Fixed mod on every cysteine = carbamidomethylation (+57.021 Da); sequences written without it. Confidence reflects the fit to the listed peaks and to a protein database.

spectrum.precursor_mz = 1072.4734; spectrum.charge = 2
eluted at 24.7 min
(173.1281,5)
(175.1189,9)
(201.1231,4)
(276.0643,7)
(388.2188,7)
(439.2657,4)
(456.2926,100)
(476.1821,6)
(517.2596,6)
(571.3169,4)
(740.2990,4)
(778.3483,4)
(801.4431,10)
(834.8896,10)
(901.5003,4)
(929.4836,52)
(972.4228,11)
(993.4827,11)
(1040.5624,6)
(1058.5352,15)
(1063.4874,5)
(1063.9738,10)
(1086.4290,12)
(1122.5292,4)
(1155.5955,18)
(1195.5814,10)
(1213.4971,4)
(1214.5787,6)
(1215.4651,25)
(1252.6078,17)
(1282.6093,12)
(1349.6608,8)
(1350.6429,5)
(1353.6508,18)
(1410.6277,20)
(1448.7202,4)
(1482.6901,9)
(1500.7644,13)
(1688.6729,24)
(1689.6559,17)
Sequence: TVCDWETGHEPFNDPALR, probability 0.99
Modifications: only the fixed ones; Elemental formula: C93H134N26O31S; Calculated monoisotopic mass: 2142.9429 Da; Explained intensity: 68%; Backbone bonds with an ion: 11 of 17; From protein: Cytoplasmic FMR1-interacting protein 1 (CYFIP1, Q7L576); Location: 517-534; Organism: Homo sapiens
Peaks accounted for:
a2	173.1281
y1	175.1189
b2	201.1231
internal-CD	276.0643
y4-NH3	439.2657
y4	456.2926
b4	476.1821
y5	571.3169
y14 2+	834.8896
y8	929.4836
y16 2+	972.4228
y9	1058.5352
p-NH3 2+	1063.9738
b9	1086.4290
y10	1195.5814
b10	1215.4651
y11	1252.6078
y12	1353.6508
y13	1482.6901
b14	1688.6729

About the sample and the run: This sample is of Homo sapiens origin. Deep proteome profiling of two hepatocellular carcinoma cell lines, Hep3B and MHCC97H, for the Chinese Human Proteome Project covering chromosomes 1, 8 and 20. Each cell line lysate was digested and separated into 24 fractions, and each was analysed in two technical replicates. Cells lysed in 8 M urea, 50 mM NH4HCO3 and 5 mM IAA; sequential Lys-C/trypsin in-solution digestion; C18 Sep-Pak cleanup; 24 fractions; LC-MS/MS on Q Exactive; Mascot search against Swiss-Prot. Sample details: run type: fraction series; strain: MHCC97H; material: cells; health: hepatocellular carcinoma; method: Q Exactive, data-dependent LC-MS/MS; fraction: fraction 23. Ion dissociation was performed by HCD.